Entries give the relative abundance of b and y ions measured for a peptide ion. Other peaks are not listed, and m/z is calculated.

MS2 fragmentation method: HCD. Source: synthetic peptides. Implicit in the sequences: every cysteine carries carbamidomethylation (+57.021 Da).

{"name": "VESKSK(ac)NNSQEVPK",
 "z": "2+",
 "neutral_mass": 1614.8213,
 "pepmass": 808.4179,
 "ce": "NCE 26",
 "masses": [147.1128,229.1183,244.1656,316.1503,343.2340,444.2453,472.2766,531.2773,572.7833,600.3351,637.3046,650.8464,686.8388,687.3672,694.3624,701.3828,758.8837,801.4101,815.4258,915.4531,929.4687,1016.5007,1085.5586,1144.5593,1172.5906,1273.6019,1372.6703,1387.7175],
 "heights": [0.020,0.060,1.000,0.020,0.120,0.030,0.020,0.030,0.020,0.010,0.130,0.110,0.050,0.050,0.620,0.060,0.090,0.060,0.020,0.120,0.040,0.020,0.090,0.090,0.230,0.130,0.500,0.030],
 "label": ["y1+","b2+","y2+","b3+","y3+","b4+","y4+","b5+","b10++","y5+","b11++","y11++","b12++","y6+","y12++","b6+","y13++","y7+","b7+","y8+","b8+","b9+","y9+","b10+","y10+","b11+","b12+","y12+"]}

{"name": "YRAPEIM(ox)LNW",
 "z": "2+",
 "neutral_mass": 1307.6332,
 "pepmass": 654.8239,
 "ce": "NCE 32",
 "masses": [205.0972,309.1557,319.1401,320.1717,365.6978,391.2088,432.2242,439.2155,488.2616,495.7575,552.7789,579.2595,617.3042,730.3882,877.4236,918.4390,990.5077,1104.5507],
 "heights": [0.420,0.020,0.330,0.130,0.110,0.130,0.030,0.440,0.040,0.050,0.020,0.020,0.710,0.780,1.000,0.030,0.370,0.360],
 "label": ["y1+","b5++","y2+","b2+","b6++","b3+","y3+","b7++","b4+","b8++","b9++","y4+","b5+","b6+","b7+","y7+","b8+","b9+"]}

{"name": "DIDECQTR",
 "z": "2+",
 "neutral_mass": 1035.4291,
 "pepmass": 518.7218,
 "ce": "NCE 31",
 "masses": [175.1190,229.1183,276.1666,282.6316,344.1452,404.2252,564.2559,693.2985,808.3254],
 "heights": [0.040,0.130,0.040,0.010,0.050,0.050,0.220,0.230,1.000],
 "label": ["y1+","b2+","y2+","y4++","b3+","y3+","y4+","y5+","y6+"]}

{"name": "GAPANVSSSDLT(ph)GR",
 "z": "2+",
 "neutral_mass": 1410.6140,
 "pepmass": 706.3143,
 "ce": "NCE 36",
 "masses": [175.1190,226.1186,232.1404,297.1557,510.2671,815.3295,902.3615,999.4742,1001.4299,1115.4729],
 "heights": [0.660,0.670,1.000,0.220,0.210,0.160,0.820,0.200,0.320,0.300],
 "label": ["y1+","b3+","y2+","b4+","b6+","y7+","y8+","b11+","y9+","y10+"]}

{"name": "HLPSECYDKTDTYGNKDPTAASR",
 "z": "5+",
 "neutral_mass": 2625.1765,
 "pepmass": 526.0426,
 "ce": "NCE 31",
 "masses": [175.1190,202.6162,251.1503,262.1510,301.6665,333.1881,404.2252,423.2274,435.2350,480.2489,505.2729,508.7596,564.2776,590.2913,602.3256,634.9658,640.8151,673.7877,675.6266,717.3526,724.3083,731.3235,748.8524,887.3716,1002.3986],
 "heights": [0.154,0.051,1.000,0.128,0.077,0.372,0.680,0.090,0.103,0.077,0.128,0.385,0.179,0.103,0.615,0.064,0.026,0.090,0.115,0.231,0.167,0.051,0.051,0.064,0.051],
 "label": ["y1+","y4++","b2+","y2+","y6++","y3+","y4+","y8++","b4+","y9++","y5+","y10++","b5+","y11++","y6+","y17+++","y12++","b11++","b17+++","y7+","b6+","y19+++","y14++","b7+","b8+"]}

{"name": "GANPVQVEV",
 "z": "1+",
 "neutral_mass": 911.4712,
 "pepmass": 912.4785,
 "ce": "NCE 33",
 "masses": [129.0659,243.1088,340.1616,346.1973,439.2299,474.2558,567.2885,666.3569,670.3770,795.3995],
 "heights": [0.130,1.000,0.840,0.030,0.760,0.120,0.370,0.240,0.260,0.050],
 "label": ["b2+","b3+","b4+","y3+","b5+","y4+","b6+","b7+","y6+","b8+"]}